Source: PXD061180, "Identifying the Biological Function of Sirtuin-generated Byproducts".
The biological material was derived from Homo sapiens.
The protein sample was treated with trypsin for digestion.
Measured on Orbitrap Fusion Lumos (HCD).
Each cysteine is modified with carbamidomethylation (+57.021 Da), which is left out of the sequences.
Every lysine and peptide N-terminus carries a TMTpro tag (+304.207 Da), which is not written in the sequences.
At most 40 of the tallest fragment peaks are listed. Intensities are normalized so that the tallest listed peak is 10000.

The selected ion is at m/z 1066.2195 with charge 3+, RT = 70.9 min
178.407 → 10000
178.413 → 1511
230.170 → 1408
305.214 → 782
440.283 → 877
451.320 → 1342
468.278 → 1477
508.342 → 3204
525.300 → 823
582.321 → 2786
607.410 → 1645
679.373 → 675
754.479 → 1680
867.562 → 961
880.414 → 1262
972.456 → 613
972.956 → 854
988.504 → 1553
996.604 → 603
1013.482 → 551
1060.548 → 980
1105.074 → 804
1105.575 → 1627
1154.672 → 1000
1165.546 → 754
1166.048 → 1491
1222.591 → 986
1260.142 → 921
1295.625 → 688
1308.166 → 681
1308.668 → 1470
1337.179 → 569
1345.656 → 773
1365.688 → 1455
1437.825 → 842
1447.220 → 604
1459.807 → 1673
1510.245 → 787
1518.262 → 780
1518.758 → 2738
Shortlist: no reliable match
Neutral mass: 3195.637 Da